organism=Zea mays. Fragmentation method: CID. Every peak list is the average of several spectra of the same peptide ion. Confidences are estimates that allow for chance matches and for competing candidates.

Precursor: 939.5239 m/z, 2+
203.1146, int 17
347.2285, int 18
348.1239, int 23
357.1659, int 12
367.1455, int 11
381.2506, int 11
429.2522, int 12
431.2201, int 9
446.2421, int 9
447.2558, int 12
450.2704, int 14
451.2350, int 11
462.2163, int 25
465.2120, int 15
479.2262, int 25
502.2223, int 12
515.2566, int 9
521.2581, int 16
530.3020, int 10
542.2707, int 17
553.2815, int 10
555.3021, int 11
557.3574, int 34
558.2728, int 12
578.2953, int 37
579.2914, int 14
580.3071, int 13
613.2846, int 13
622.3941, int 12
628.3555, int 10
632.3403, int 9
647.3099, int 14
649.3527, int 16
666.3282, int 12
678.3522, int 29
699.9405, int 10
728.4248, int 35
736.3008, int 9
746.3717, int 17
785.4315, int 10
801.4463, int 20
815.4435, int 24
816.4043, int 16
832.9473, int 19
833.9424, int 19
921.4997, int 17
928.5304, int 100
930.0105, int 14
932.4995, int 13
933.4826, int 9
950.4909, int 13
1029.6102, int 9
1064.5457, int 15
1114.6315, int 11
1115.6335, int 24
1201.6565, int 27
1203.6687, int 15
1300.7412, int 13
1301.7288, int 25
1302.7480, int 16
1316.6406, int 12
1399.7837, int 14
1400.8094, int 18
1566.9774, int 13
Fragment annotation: 347.23 y3 +SLK, 557.36 y5 +PL, 728.42 y7 +GN, 815.44 y8 +S, 928.53 y9 +I, 1114.63 y11 +SV, 1201.66 y12 +S, 1300.74 y13 +V, 1399.78 y14 +V, 479.23 b4, 578.30 b5 +V, 950.49 b9, 348.12 b3-H2O, 746.37 b7-H2O, 932.50 b9-H2O, 451.24 a4, 431.22 int. MSIV, 579.29 b5+i, 1400.81 y14+i
ID: FMSIVVSSVISGNPLSLK
Confidence: 0.99
Close rivals: none found
Modifications: none | Molecular formula: C85H144N20O25S | Share of listed intensity explained: 42% | Bond coverage: 9 of 17 | Order taken from the database: F1-I4, S8-V9, G12-N13, P14-L15, S16-K18